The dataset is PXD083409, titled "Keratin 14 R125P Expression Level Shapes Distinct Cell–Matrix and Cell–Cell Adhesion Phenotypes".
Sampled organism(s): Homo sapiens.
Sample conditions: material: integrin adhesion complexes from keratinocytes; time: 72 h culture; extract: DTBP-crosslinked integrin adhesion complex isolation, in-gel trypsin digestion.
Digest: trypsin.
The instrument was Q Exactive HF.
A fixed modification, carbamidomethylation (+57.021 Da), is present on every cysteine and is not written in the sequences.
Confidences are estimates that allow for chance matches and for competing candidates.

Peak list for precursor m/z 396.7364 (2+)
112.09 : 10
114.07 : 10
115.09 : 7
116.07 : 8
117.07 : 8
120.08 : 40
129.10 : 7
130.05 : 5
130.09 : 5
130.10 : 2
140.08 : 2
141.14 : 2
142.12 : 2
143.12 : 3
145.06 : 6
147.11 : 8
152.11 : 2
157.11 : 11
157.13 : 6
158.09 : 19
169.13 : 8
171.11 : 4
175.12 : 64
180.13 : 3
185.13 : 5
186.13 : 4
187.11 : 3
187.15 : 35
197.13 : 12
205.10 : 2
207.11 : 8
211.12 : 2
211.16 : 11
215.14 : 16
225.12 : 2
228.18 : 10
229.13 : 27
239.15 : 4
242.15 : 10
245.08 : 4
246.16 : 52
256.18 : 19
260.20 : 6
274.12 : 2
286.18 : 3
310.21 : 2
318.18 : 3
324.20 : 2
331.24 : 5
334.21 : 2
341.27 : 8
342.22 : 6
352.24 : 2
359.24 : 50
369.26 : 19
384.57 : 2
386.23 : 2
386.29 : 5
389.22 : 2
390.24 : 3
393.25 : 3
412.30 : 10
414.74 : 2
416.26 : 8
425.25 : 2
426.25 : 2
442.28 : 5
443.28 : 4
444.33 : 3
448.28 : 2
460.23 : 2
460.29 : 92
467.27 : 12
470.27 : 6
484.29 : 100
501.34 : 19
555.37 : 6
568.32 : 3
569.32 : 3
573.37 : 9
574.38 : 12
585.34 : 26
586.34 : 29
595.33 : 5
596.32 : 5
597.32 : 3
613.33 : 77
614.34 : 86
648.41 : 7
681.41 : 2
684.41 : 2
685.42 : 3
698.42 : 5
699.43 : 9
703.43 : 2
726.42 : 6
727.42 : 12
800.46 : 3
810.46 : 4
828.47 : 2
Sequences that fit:
1. GSFGLALK (90%)
Modified residues: none
Theoretical neutral mass: 791.4541 Da
Share of listed intensity explained: 10%
Cleavages seen: 6 of 7
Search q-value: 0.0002
From protein: Tensin-4 (TNS4, Q8IZW8)
Residues whose order the peaks leave open: G1-S2
Annotated peaks: 117.07 = a2, 120.08 = immonium F, 129.10 = y1-18, 130.09 = y1-17, 145.06 = b2, 147.11 = y1, 260.20 = y2, 274.12 = b3-18, 331.24 = y3, 444.33 = y4, 501.34 = y5, 648.41 = y6